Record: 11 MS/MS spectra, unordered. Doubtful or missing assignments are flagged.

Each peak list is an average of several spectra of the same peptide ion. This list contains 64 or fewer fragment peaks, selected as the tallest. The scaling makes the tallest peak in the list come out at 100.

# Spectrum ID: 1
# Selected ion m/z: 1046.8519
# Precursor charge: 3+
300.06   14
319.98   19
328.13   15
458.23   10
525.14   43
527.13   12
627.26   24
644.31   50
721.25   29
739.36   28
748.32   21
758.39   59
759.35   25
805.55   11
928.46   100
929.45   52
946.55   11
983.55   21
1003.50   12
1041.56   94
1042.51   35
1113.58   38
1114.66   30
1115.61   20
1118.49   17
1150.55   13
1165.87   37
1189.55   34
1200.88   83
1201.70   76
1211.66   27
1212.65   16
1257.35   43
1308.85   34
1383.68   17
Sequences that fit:
1) DDFM[Oxidation]TIATTRPETIFGDVAIAVNPEDKR (good, 90%)
Formula: C136H216N36O47S
Backbone bonds with an ion: 10 of 27
Ions assigned: y5 at 644.31, y6 at 758.39, y8 at 928.46, y9 at 1041.56, y11 at 1211.66, y13 at 1383.68, y22^2+ at 1200.88, y23^2+ at 1257.35, b4 at 525.14, b6 at 739.36, b13^2+ at 748.32, y5-17 at 627.26, b6-18 at 721.25, b10-18 at 1150.55, y6 isotope at 759.35, y8 isotope at 929.45, y9 isotope at 1042.51, y11 isotope at 1212.65

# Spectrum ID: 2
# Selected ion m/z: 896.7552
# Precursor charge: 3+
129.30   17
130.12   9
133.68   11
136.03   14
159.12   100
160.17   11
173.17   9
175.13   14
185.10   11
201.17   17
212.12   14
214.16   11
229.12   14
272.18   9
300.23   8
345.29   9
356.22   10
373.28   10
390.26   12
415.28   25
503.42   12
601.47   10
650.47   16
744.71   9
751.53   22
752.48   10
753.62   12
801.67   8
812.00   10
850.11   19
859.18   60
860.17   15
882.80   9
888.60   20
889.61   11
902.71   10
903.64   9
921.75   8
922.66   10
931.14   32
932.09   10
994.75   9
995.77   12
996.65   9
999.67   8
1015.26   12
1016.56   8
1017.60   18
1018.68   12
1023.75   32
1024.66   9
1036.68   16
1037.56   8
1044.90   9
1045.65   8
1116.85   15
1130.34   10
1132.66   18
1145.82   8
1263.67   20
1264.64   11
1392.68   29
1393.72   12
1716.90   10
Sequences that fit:
1) DLWWGK[Acetyl]GSPNIEMDEHTFLTNR (firm, 99%)
Formula: C120H174N32O37S
Backbone bonds with an ion: 17 of 21
Ions assigned: y1 at 175.13, y3 at 390.26, y4 at 503.42, y5 at 650.47, y6 at 751.53, y7 at 888.60, y8 at 1017.60, y9 at 1132.66, y10 at 1263.67, y11 at 1392.68, y12^2+ at 753.62, y14 at 1716.90, y14^2+ at 859.18, y15^2+ at 902.71, y16^2+ at 931.14, y18^2+ at 1044.90, b2 at 229.12, b3 at 415.28, b4 at 601.47, y2-17 at 272.18, y3-17 at 373.28, y8-18 at 999.67, y13-18^2+ at 801.67, y14-18^2+ at 850.11, a2 at 201.17, imm(W) at 159.12, y6 isotope at 752.48, y7 isotope at 889.61, y8 isotope at 1018.68, y10 isotope at 1264.64, y11 isotope at 1393.72

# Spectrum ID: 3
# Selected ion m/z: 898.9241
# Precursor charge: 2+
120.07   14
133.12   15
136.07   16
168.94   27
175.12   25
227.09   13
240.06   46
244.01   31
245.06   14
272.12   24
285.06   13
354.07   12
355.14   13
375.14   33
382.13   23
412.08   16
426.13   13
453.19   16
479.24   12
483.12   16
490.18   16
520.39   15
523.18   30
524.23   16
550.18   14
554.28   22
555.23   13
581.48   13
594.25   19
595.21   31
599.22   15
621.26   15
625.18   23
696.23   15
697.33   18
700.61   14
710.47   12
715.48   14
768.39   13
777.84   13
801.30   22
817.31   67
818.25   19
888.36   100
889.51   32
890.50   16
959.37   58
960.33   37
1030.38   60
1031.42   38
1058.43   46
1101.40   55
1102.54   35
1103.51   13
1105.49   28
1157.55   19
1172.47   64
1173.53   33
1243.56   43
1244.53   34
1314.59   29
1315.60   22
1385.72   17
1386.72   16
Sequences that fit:
1) DQPAAAAAAAAAPTEDAER (firm, 99%)
Formula: C73H117N23O30
Backbone bonds with an ion: 13 of 18
Ions assigned: y1 at 175.12, y3 at 375.14, y4 at 490.18, y7 at 817.31, y8 at 888.36, y9 at 959.37, y10 at 1030.38, y11 at 1101.40, y12 at 1172.47, y13 at 1243.56, y14 at 1314.59, y15 at 1385.72, y17^2+ at 777.84, b2 at 244.01, b4 at 412.08, b5 at 483.12, b6 at 554.28, b7 at 625.18, b8 at 696.23, b2-17 at 227.09, y7 isotope at 818.25, y8 isotope at 889.51, y9 isotope at 960.33, y10 isotope at 1031.42, y11 isotope at 1102.54, y12 isotope at 1173.53, y13 isotope at 1244.53, y14 isotope at 1315.60, y15 isotope at 1386.72

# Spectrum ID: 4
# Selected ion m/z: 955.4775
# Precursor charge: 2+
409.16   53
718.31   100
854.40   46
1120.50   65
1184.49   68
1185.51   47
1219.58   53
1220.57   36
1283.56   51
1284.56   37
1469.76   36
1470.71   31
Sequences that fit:
1) AGVNVSVVYGVM[Oxidation]PPDAYR (good, 90%)
Formula: C85H132N22O26S
Backbone bonds with an ion: 5 of 17
Ions assigned: y3 at 409.16, y6 at 718.31, y10 at 1184.49, y11 at 1283.56, y13 at 1469.76, y10 isotope at 1185.51, y11 isotope at 1284.56, y13 isotope at 1470.71

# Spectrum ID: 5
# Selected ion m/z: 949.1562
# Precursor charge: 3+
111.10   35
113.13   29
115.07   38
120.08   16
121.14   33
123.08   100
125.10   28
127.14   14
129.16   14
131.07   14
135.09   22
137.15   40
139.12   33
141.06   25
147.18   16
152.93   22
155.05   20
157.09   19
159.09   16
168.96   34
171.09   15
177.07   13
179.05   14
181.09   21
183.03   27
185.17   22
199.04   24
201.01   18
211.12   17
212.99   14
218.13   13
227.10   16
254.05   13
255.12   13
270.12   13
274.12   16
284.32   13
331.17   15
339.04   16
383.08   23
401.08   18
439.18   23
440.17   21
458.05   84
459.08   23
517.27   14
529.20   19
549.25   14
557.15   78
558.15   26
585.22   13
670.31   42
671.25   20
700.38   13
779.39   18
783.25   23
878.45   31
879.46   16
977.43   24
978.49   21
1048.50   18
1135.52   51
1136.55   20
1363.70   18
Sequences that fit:
1) [Acetyl]-AASEGVLLGM[Oxidation]GN[Deamidated]PLLDISAVVDDAFLAK (firm, 99%)
Formula: C126H205N29O43S
Backbone bonds with an ion: 14 of 27
Ions assigned: y2 at 218.13, y3 at 331.17, y5 at 549.25, y7 at 779.39, y8 at 878.45, y9 at 977.43, y10 at 1048.50, y11 at 1135.52, y13 at 1363.70, b4 at 401.08, b5 at 458.05, b6 at 557.15, b7 at 670.31, b8 at 783.25, b3-18 at 254.05, b4-18 at 383.08, a6 at 529.20, y2-17 or b4^2+ at 201.01, imm(F) at 120.08, b5 isotope at 459.08, b6 isotope at 558.15, b7 isotope at 671.25, y8 isotope at 879.46, y11 isotope at 1136.55

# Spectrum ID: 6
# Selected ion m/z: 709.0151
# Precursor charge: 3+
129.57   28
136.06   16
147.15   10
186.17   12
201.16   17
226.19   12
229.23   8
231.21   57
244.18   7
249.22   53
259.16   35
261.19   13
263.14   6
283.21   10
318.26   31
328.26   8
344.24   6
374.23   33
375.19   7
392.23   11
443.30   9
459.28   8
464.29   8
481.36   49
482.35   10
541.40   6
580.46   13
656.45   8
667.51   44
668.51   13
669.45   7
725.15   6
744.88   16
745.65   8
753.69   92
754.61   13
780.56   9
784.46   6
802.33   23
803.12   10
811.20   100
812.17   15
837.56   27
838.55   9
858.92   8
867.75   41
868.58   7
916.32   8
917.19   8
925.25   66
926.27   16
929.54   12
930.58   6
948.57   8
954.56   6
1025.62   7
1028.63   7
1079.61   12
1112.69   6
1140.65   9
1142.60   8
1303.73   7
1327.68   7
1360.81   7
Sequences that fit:
1) EFDLDGNRVNQGLSVYGNK (firm, 99%)
Formula: C91H141N27O32
Backbone bonds with an ion: 14 of 18
Ions assigned: y1 at 147.15, y2 at 261.19, y3 at 318.26, y4 at 481.36, y5 at 580.46, y6 at 667.51, y7 at 780.56, y8 at 837.56, y10 at 1079.61, y13^2+ at 725.15, y14^2+ at 753.69, y15^2+ at 811.20, y16^2+ at 867.75, y17^2+ at 925.25, b3 at 392.23, y4-17 at 464.29, y9-17 at 948.57, b2-18 at 259.16, b3-18 at 374.23, b8-18 at 929.54, b9-18 at 1028.63, b10-18 at 1142.60, b12-18 at 1327.68, a2 at 249.22, imm(Y) at 136.06, b3-18 isotope at 375.19, y4 isotope at 482.35, y6 isotope at 668.51, y8 isotope at 838.55

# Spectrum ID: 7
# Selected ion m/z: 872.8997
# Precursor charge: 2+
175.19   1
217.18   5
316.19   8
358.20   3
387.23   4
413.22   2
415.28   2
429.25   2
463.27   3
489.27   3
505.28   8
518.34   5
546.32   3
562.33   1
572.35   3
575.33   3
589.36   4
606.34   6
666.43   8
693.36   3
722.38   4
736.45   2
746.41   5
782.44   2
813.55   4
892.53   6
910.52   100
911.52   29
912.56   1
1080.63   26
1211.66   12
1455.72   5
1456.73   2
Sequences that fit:
1) AFADEMGIPFMETSAK (good, 90%)
Formula: C77H117N17O25S2
Backbone bonds with an ion: 7 of 15
Species: Zea mays
Ions assigned: y6 at 666.43, y7 at 813.55, y8 at 910.52, y10 at 1080.63, y11 at 1211.66, y11^2+ at 606.34, y13 at 1455.72, b7 at 722.38, y5-17 at 518.34, y8-18 at 892.53, b4-18 at 387.23, y8 isotope at 911.52, y13 isotope at 1456.73

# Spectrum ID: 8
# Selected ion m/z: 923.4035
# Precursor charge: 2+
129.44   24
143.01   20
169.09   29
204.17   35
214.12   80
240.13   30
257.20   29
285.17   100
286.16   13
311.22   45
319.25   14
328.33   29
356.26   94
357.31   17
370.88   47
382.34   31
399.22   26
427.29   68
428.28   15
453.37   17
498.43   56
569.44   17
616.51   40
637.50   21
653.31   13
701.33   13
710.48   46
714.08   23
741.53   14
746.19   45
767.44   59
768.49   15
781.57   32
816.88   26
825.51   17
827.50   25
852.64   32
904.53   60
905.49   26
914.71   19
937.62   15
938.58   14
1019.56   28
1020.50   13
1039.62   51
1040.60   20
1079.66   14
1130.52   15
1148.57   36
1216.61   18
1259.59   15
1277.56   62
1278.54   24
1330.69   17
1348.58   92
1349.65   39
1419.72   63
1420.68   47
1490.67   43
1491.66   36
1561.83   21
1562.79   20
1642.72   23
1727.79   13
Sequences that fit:
1) AAAAAAAAEEDHGGGGGYDGK (firm, 99%)
Formula: C75H112N24O31
Backbone bonds with an ion: 14 of 20
Ions assigned: y2 at 204.17, y3 at 319.25, y7 at 653.31, y9 at 767.44, y10 at 904.53, y11 at 1019.56, y12 at 1148.57, y13 at 1277.56, y14 at 1348.58, y15 at 1419.72, y16 at 1490.67, y16^2+ at 746.19, y17 at 1561.83, y17^2+ at 781.57, y18^2+ at 816.88, y19^2+ at 852.64, b2 at 143.01, b3 at 214.12, b4 at 285.17, b5 at 356.26, b6 at 427.29, b7 at 498.43, b8 at 569.44, b10 at 827.50, b12 at 1079.66, b19 at 1642.72, y12-18 at 1130.52, y13-18 at 1259.59, y15-18^2+ at 701.33, a4 at 257.20, a5 at 328.33, a6 at 399.22, y8 or y15^2+ at 710.48, p-18^2+ at 914.71, b5 isotope at 357.31, b6 isotope at 428.28, y9 isotope at 768.49, y10 isotope at 905.49, y11 isotope at 1020.50, y13 isotope at 1278.54, y14 isotope at 1349.65, y15 isotope at 1420.68, y16 isotope at 1491.66, y17 isotope at 1562.79

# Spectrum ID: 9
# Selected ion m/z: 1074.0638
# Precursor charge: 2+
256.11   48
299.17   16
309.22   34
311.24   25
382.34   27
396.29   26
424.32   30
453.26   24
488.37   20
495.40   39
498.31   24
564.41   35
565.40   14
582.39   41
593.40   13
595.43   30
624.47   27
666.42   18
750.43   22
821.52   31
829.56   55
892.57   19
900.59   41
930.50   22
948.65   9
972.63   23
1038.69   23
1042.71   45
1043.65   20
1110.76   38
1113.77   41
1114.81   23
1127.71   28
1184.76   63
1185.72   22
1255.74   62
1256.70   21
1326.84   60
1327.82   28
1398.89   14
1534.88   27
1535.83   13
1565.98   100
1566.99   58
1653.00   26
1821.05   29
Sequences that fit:
1) APASPASPAAAAAAAAAAAAQQAAAK (firm, 99%)
Formula: C91H151N29O31
Backbone bonds with an ion: 14 of 25
Ions assigned: y5 at 488.37, y9 at 829.56, y10 at 900.59, y12 at 1042.71, y13 at 1113.77, y14 at 1184.76, y15 at 1255.74, y16 at 1326.84, y19 at 1565.98, y20 at 1653.00, y22 at 1821.05, y25^2+ at 1038.69, b5 at 424.32, b6 at 495.40, b7 at 582.39, b9 at 750.43, b10 at 821.52, b11 at 892.57, b4-18 at 309.22, b7-18 at 564.41, a5 at 396.29, b7-18 isotope at 565.40, y12 isotope at 1043.65, y13 isotope at 1114.81, y14 isotope at 1185.72, y15 isotope at 1256.70, y16 isotope at 1327.82, y19 isotope at 1566.99

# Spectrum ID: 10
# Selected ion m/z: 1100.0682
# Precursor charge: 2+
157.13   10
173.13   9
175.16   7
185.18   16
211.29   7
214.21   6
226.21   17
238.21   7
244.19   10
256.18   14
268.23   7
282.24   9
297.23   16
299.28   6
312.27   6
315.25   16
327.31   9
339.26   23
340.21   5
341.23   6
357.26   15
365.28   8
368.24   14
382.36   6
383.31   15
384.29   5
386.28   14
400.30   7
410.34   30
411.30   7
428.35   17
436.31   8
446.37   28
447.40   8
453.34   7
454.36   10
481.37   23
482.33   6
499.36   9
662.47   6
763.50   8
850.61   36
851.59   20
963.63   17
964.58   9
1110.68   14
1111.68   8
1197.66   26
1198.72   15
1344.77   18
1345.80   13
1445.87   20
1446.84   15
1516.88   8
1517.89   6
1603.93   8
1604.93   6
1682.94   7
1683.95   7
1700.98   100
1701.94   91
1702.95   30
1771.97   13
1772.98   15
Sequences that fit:
1) ALATAAPSATFSFISTTDSLAR (firm, 99%)
Formula: C97H155N25O33
Backbone bonds with an ion: 17 of 21
Ions assigned: y1 at 175.16, y4 at 446.37, y6 at 662.47, y7 at 763.50, y8 at 850.61, y9 at 963.63, y10 at 1110.68, y11 at 1197.66, y12 at 1344.77, y13 at 1445.87, y14 at 1516.88, y15 at 1603.93, y16 at 1700.98, y17 at 1771.97, b2 at 185.18, b3 at 256.18, b4 at 357.26, b5 at 428.35, b6 at 499.36, y3-18 at 341.23, y16-18 at 1682.94, b3-18 at 238.21, b4-18 at 339.26, b5-18 at 410.34, b6-18 at 481.37, a5 at 400.30, a2 or y1-18 at 157.13, y4 isotope at 447.40, y8 isotope at 851.59, y9 isotope at 964.58, y10 isotope at 1111.68, y11 isotope at 1198.72, y12 isotope at 1345.80, y13 isotope at 1446.84, y14 isotope at 1517.89, y15 isotope at 1604.93, y16 isotope at 1701.94, y17 isotope at 1772.98

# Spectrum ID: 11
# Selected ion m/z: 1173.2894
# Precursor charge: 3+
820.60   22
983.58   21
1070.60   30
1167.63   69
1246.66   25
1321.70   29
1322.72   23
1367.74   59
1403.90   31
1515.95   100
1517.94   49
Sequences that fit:
1) DVSVPVVGGHAGITILPLLSQVTPPSSFTQDETR (tentative, 60%)
2) none of these (tentative, 40%)
Ions assigned: y8 at 983.58, y9 at 1070.60, y10 at 1167.63, b16 at 1515.95, y11-18 at 1246.66

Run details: Material from Zea mays was analysed. Ions fragmented via HCD. The fragment scans are low resolution (about ±0.5 m/z).